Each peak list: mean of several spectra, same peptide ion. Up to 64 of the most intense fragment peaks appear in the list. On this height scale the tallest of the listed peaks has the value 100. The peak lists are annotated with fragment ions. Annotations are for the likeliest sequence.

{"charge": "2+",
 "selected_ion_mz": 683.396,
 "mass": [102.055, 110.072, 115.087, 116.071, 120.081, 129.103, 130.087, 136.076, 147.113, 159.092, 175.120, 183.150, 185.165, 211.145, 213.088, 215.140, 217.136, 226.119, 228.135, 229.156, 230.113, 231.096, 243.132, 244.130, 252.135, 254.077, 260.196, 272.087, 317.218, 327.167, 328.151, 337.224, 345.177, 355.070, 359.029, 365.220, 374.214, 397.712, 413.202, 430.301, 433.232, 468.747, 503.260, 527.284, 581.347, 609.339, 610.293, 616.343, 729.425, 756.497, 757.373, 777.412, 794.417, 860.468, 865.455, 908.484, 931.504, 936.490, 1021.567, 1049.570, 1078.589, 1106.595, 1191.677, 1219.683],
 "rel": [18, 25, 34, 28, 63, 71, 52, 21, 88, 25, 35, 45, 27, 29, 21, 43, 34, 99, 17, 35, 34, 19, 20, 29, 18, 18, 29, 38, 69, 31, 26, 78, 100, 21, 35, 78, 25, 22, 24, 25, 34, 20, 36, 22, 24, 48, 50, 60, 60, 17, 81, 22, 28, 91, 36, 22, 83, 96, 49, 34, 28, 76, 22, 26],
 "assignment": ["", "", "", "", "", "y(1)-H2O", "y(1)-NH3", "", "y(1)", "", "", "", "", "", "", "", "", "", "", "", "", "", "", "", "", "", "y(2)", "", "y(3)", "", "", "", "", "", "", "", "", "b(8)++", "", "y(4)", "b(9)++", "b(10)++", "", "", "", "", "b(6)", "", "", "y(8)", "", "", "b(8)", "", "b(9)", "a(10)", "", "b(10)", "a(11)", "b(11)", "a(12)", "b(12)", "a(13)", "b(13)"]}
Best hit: E[Glu->pyro-Glu]VRAGDIAAAIGLK (confident)
PTMs: cyclisation to pyroglutamate on E1 | Elemental formula: C60H104N18O18 | Protein's organism: Escherichia coli | Residues whose order the peaks leave open: E1-D6, I7-A8

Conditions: Sample source (organism): Escherichia coli. Dissociation method: HCD.